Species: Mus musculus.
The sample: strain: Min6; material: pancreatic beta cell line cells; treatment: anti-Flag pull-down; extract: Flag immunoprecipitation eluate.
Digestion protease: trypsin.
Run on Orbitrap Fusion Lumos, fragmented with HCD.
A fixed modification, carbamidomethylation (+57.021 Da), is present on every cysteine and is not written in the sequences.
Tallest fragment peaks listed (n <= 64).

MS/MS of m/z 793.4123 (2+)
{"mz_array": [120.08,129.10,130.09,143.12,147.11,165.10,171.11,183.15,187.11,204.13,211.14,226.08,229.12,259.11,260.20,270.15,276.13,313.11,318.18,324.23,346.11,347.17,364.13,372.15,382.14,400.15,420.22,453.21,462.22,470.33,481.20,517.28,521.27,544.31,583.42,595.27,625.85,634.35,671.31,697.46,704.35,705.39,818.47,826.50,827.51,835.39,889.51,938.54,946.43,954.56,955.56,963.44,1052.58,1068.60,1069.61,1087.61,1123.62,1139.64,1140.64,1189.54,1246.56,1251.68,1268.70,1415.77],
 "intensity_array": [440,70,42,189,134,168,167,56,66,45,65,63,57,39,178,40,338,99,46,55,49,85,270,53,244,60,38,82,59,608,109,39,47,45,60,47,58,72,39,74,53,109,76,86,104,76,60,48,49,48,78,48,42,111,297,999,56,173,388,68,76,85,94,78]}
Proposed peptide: [Gln->pyro-Glu]-QNSSVPTALALTSASR, 99%
Mods: cyclisation to pyroglutamate on the N-terminus; Elemental formula: C66H112N20O25; Matched intensity: 31%; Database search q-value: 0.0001; Species: Mus musculus; Observed mass: 1584.810 Da
Peaks accounted for: {"420.22": "y4", "521.27": "y5", "634.35": "y6", "705.39": "y7", "818.47": "y8", "889.51": "y9", "1087.61": "y11", "544.31": "y11++", "226.08": "b2", "313.11": "b3", "400.15": "b4", "1069.61": "y11-H2O", "382.14": "b4-H2O", "481.20": "b5-H2O", "372.15": "a4", "270.15": "int(PTA)"}